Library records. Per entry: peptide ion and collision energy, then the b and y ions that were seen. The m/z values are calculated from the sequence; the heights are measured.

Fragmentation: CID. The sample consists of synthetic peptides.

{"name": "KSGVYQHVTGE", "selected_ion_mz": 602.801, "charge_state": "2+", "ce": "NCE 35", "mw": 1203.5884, "MZ": [205.08, 216.13, 306.13, 372.22, 400.71, 405.20, 417.19, 450.24, 466.73, 495.24, 500.76, 529.27, 535.29, 538.75, 542.26, 663.35, 670.32, 800.40, 833.38, 899.47, 932.45, 989.47, 1000.52, 1057.54, 1076.50], "intensity": [5, 3, 21, 8, 28, 9, 1, 36, 3, 5, 99, 35, 14, 3, 34, 19, 5, 39, 25, 100, 3, 12, 3, 1, 37], "annotation": ["y2", "b2", "y3", "b4", "b7++", "y4", "y7++", "b8++", "y8++", "y9++", "b9++", "b10++", "b5", "y10++", "y5", "b6", "y6", "b7", "y7", "b8", "y8", "y9", "b9", "b10", "y10"]}

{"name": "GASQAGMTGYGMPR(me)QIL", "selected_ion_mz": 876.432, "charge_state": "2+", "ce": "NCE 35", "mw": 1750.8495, "MZ": [373.24, 415.19, 472.22, 496.27, 603.26, 640.41, 669.34, 690.31, 704.30, 754.34, 761.32, 771.45, 810.88, 812.40, 828.48, 847.92, 924.39, 981.41, 991.54, 1048.56, 1112.45, 1149.61, 1209.50, 1280.65, 1337.67, 1379.62, 1408.71], "intensity": [2, 2, 3, 3, 7, 100, 6, 2, 11, 6, 4, 28, 70, 17, 63, 27, 17, 11, 10, 35, 41, 24, 2, 9, 36, 3, 13], "annotation": ["y3", "b5", "b6", "y8++", "b7", "y5", "y12++", "b14++", "b8", "b15++", "b9", "y6", "b16++", "y15++", "y7", "y16++", "b10", "b11", "y8", "y9", "b12", "y10", "b13", "y11", "y12", "b14", "y13"]}

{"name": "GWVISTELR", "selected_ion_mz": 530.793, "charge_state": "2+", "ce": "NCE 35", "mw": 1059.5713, "MZ": [175.12, 244.11, 288.20, 343.18, 409.24, 417.25, 456.26, 518.29, 543.29, 605.33, 644.34, 718.41, 773.38, 817.48, 886.47], "intensity": [2, 47, 8, 56, 5, 9, 38, 26, 10, 70, 5, 100, 6, 56, 5], "annotation": ["y1", "b2", "y2", "b3", "y7++", "y3", "b4", "y4", "b5", "y5", "b6", "y6", "b7", "y7", "b8"]}

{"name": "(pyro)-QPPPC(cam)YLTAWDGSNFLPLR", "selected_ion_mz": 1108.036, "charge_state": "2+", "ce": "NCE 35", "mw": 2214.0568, "MZ": [385.26, 498.34, 563.23, 645.41, 726.29, 759.45, 826.93, 839.38, 846.48, 903.50, 906.94, 940.42, 955.47, 1003.99, 1011.46, 1018.53, 1052.52, 1197.54, 1204.61, 1275.65, 1312.57, 1369.59, 1376.70, 1456.62, 1489.78, 1570.66, 1652.84, 1717.73, 1812.87, 1830.82], "intensity": [100, 38, 6, 14, 23, 18, 6, 53, 9, 22, 2, 29, 1, 18, 14, 60, 3, 35, 68, 43, 3, 4, 48, 6, 4, 3, 1, 30, 8, 67], "annotation": ["y3", "y4", "b5", "y5", "b6", "y6", "y14++", "b7", "y7", "y8", "y15++", "b8", "y16++", "y17++", "b9", "y9", "y18++", "b10", "y10", "y11", "b11", "b12", "y12", "b13", "y13", "b14", "y14", "b15", "y15", "b16"]}

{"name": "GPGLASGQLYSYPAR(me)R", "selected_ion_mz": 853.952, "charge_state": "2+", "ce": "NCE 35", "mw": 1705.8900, "MZ": [325.19, 345.24, 396.22, 483.26, 513.33, 520.29, 540.28, 584.32, 612.83, 656.34, 668.34, 676.39, 691.86, 748.40, 763.42, 766.90, 776.92, 781.42, 825.44, 926.48, 944.48, 1031.52, 1039.57, 1167.63, 1194.58, 1224.65, 1291.63, 1311.68, 1382.72, 1532.79, 1552.82], "intensity": [6, 1, 9, 6, 11, 5, 5, 6, 13, 15, 6, 10, 15, 22, 21, 4, 100, 11, 9, 15, 8, 5, 6, 2, 12, 5, 3, 4, 3, 23, 3], "annotation": ["b4", "y2", "b5", "b6", "y4", "y8++", "b7", "y9++", "y10++", "y11++", "b8", "y5", "y12++", "y13++", "y6", "b15++", "y14++", "b9", "y15++", "y7", "b10", "b11", "y8", "y9", "b12", "y10", "b13", "y11", "y12", "b15", "y14"]}

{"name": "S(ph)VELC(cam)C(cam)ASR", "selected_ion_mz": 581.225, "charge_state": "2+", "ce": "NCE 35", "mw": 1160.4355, "MZ": [175.12, 262.15, 267.07, 327.13, 333.19, 383.67, 396.12, 448.19, 493.22, 497.73, 509.20, 653.25, 669.23, 766.33, 829.26, 895.38, 900.30, 987.33], "intensity": [4, 21, 21, 2, 14, 7, 53, 22, 45, 2, 36, 100, 13, 72, 4, 38, 5, 2], "annotation": ["y1", "y2", "b2", "y5++", "y3", "y6++", "b3", "y7++", "y4", "y8++", "b4", "y5", "b5", "y6", "b6", "y7", "b7", "b8"]}

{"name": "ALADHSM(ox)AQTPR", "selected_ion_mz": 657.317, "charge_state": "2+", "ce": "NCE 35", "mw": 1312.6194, "MZ": [256.17, 272.17, 371.19, 373.22, 472.22, 501.28, 508.25, 529.74, 565.26, 572.32, 595.28, 621.80, 719.35, 742.32, 806.38, 813.36, 941.41, 943.44, 1042.46, 1058.47, 1129.51], "intensity": [2, 28, 4, 33, 83, 15, 41, 33, 100, 33, 26, 20, 26, 48, 89, 11, 26, 26, 20, 13, 9], "annotation": ["b3", "y2", "b4", "y3", "y8++", "y4", "b5", "y9++", "y10++", "y5", "b6", "y11++", "y6", "b7", "y7", "b8", "b9", "y8", "b10", "y9", "y10"]}

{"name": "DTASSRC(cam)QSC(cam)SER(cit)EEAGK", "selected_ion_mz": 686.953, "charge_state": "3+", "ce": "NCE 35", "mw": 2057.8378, "MZ": [204.13, 217.08, 275.17, 288.12, 345.67, 375.15, 404.21, 410.20, 453.69, 497.21, 533.26, 577.24, 618.28, 620.74, 641.27, 690.34, 721.29, 763.80, 778.31, 799.34, 819.38, 828.32, 842.85, 886.37, 892.84, 906.37, 921.89, 928.36, 956.87, 993.41, 1066.45, 1153.44, 1240.47, 1369.51], "intensity": [4, 4, 7, 3, 1, 4, 8, 1, 8, 12, 24, 23, 7, 8, 2, 1, 6, 10, 4, 12, 11, 5, 34, 84, 16, 32, 100, 27, 11, 7, 7, 10, 1, 1], "annotation": ["y2", "b2", "y3", "b3", "y6++", "b4", "y4", "y7++", "b8++", "b9++", "y5", "y10++", "b6", "b11++", "y11++", "y6", "y12++", "b13++", "b7", "y13++", "y7", "b14++", "y14++", "y15++", "b15++", "b8", "y16++", "b16++", "b17++", "b9", "y9", "b10", "b11", "b12"]}

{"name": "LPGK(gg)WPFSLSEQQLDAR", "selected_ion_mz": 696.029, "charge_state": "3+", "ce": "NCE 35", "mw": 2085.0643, "MZ": [211.14, 246.16, 255.66, 268.17, 301.67, 348.70, 361.18, 365.70, 397.22, 430.22, 470.76, 474.27, 510.30, 514.27, 530.28, 570.81, 573.79, 602.33, 614.33, 647.33, 678.85, 730.38, 742.88, 788.89, 793.44, 806.91, 859.43, 863.45, 909.96, 920.97, 938.47, 940.50, 946.46, 956.48, 987.00, 1027.54, 1059.54, 1140.62, 1146.57, 1227.65, 1356.69, 1484.75], "intensity": [1, 73, 1, 1, 2, 2, 56, 10, 13, 5, 10, 100, 15, 24, 19, 42, 10, 92, 34, 5, 52, 98, 38, 32, 6, 33, 58, 55, 2, 52, 11, 26, 97, 9, 9, 18, 11, 26, 16, 9, 7, 2], "annotation": ["b2", "y2", "b4++", "b3", "y5++", "b5++", "y3", "y6++", "b6++", "y7++", "b7++", "y4", "b4", "b8++", "y9++", "b9++", "y10++", "y5", "b10++", "y11++", "b11++", "y6", "b12++", "y13++", "b6", "b13++", "y7", "b14++", "y14++", "b15++", "y15++", "b7", "y8", "b16++", "y16++", "b8", "y9", "b9", "y10", "b10", "b11", "b12"]}